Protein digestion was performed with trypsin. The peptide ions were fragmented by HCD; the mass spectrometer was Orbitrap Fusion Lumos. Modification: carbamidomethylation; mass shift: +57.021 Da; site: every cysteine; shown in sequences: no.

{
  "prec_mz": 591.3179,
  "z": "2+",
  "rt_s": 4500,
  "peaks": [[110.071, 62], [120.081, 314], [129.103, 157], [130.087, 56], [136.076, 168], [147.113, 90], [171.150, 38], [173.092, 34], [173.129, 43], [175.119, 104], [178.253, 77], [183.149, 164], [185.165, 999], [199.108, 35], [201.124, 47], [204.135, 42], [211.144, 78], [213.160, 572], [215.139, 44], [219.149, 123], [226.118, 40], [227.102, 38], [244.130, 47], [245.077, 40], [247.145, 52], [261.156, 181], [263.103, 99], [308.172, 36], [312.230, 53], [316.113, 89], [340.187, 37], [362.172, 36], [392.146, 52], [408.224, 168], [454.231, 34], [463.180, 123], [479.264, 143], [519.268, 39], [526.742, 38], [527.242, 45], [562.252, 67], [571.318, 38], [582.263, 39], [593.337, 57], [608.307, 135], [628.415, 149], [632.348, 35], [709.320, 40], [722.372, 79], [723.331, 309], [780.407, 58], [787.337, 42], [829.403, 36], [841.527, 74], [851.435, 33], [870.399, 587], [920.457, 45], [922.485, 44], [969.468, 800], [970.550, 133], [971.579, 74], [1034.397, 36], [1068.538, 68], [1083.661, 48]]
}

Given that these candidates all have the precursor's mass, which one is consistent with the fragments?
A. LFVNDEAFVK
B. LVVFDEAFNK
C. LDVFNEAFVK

LVVFDEAFNK, option B.

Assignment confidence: fairly high
Ions assigned:
* 120.08 = immonium F
* 129.10 = y1-H2O
* 130.09 = y1-NH3
* 147.11 = y1
* 185.17 = a2
* 213.16 = b2
* 219.15 = VF-CO internal
* 244.13 = y2-NH3
* 245.08 = DE internal
* 247.15 = VF internal
* 261.16 = y2
* 263.10 = FD internal
* 312.23 = b3
* 316.11 = DEA internal
* 362.17 = y6 2+
* 392.15 = FDE internal
* 408.22 = y3
* 463.18 = FDEA internal
* 479.26 = y4
* 608.31 = y5
* 723.33 = y6
* 870.40 = y7
* 969.47 = y8
* 1068.54 = y9
Probable second peptide in the scan: IGHISTGGGASLEFLEGK/3 at m/z 591.65, with y2 204.14, b3 308.17, y6 722.37, b10 851.44, y8 922.49